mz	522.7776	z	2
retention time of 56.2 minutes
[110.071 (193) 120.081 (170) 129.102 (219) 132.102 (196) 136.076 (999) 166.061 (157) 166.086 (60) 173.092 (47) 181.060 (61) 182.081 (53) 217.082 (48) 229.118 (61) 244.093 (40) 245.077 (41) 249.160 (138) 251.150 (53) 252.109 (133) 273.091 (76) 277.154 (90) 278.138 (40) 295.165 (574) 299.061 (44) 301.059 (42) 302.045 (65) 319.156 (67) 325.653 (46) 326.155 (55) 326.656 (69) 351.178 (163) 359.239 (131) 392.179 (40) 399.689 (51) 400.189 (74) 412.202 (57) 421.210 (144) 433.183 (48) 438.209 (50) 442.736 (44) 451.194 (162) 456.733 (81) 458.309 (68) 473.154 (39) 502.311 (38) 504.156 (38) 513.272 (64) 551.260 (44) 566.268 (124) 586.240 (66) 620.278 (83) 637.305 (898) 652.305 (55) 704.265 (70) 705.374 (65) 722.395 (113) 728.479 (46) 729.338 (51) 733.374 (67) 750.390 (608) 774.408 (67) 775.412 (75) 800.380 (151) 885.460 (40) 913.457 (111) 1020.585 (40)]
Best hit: NHVSQAIYL
Match confidence: near certain
Modified residues: none; Monoisotopic mass: 1043.5400 Da; Matched intensity: 56%; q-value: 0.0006; Species: Homo sapiens
Peak annotations: 110.071 -> imm(H), 132.102 -> y1+, 136.076 -> imm(Y), 252.109 -> b2+, 277.154 -> y2-H2O+, 295.165 -> y2+, 319.156 -> b6++, 351.178 -> b3+, 438.209 -> b4+, 566.268 -> b5+, 620.278 -> b6-NH3+, 637.305 -> b6+, 722.395 -> a7+, 750.390 -> b7+, 885.460 -> a8+, 913.457 -> b8+

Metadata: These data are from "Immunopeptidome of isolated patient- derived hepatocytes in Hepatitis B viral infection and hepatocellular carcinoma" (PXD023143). Source organism: Homo sapiens. Sample details: extract: HLA-I bound peptides (immunoprecipitation). The peptides were analyzed without enzymatic digestion. The measurements used Orbitrap Fusion Lumos as the mass spectrometer and HCD for fragmentation.